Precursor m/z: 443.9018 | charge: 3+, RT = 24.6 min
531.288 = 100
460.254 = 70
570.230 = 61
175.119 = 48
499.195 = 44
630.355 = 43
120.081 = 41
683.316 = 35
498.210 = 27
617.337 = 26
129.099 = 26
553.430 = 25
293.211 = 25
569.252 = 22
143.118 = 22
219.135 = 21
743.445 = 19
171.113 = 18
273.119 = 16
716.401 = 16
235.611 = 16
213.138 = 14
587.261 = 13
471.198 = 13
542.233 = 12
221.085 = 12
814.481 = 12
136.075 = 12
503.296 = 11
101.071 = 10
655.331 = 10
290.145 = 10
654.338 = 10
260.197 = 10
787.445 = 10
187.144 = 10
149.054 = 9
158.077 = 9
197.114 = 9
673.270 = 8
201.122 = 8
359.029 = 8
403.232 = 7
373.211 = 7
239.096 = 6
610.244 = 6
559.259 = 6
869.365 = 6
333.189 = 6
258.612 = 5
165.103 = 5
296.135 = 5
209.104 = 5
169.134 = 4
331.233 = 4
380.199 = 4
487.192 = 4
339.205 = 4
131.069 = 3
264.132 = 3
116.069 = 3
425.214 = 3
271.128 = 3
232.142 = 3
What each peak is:
m/z 175.119: y1
m/z 290.145: y2
m/z 403.232: y3
m/z 460.254: y4
m/z 531.288: y5
m/z 630.355: y6
m/z 743.445: y7
m/z 814.481: y8
m/z 258.612: b4++
m/z 587.261: b5
m/z 273.119: y2-NH3
m/z 498.210: b4-H2O
m/z 499.195: b4-NH3
m/z 569.252: b5-H2O
m/z 570.230: b5-NH3
m/z 683.316: b6-NH3
m/z 101.071: a1
m/z 264.132: a2
m/z 559.259: a5
m/z 143.118: internal-VA-CO
m/z 171.113: internal-VA
m/z 209.104: internal-HA
m/z 296.135: internal-SHA
m/z 136.075: Imm-Y
Peptide matches:
  QYSHALVAGIDR, 99%
Mods: none | Calculated monoisotopic mass: 1328.6837 Da | Mass error: -0.1 ppm | Matched intensity: 59% | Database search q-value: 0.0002 | Measured neutral mass: 1328.684 Da

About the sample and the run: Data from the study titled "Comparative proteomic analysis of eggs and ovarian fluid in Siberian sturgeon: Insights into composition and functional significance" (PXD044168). Taxon: Acipenser baerii. Peptides were produced with trypsin as the protease. MS instrument: Orbitrap Exploris 480.